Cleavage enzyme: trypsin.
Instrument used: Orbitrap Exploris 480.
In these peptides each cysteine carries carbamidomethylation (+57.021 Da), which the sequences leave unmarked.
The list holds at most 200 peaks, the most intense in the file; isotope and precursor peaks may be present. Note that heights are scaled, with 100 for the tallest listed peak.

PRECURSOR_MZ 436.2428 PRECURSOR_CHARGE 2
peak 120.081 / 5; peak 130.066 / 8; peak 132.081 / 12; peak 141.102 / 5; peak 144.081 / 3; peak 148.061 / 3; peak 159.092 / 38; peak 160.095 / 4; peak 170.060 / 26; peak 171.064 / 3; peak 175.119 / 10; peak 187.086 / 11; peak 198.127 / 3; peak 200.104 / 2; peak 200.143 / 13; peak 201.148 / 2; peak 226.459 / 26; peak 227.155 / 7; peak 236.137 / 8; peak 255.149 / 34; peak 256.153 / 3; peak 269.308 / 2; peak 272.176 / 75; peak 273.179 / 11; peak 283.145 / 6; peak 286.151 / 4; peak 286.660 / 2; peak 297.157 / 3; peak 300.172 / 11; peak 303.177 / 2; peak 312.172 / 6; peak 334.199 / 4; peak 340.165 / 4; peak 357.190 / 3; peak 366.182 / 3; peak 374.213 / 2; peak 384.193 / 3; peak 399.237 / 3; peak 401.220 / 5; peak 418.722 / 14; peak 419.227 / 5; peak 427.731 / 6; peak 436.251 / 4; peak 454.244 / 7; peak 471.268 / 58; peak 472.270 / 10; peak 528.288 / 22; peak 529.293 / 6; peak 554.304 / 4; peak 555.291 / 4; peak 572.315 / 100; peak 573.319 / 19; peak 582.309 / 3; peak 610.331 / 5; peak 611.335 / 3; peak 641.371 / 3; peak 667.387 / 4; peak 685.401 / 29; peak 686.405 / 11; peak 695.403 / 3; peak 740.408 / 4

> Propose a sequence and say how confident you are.
WITPAQR [0.99]

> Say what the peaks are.
572.315 (y5), 272.176 (a2), 471.268 (y4), 159.092 (Imm-W), 685.401 (y6), 573.319 (y5 iso1), 300.172 (b2), 686.405 (y6 iso1), 273.179 (a2 iso1), 472.270 (y4 iso1), 175.119 (y1), 236.137 (y4 2+), 454.244 (y4-NH3), 427.731 (p-NH3 2+), 401.220 (b3), 554.304 (y5-H2O), 667.387 (y6-H2O), 555.291 (y5-NH3), 286.151 (y2-NH3), 160.095 (Imm-W iso1), 334.199 (y6-H2O 2+), 357.190 (y3-NH3), 297.157 (internal-PAQ), 374.213 (y3), 286.660 (y5 2+), 303.177 (y2), 200.104 (internal-AQ)

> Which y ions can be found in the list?
y1, y2, y3, y4, y5 and y6.

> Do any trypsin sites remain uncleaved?
It has none.

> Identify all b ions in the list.
b2 and b3.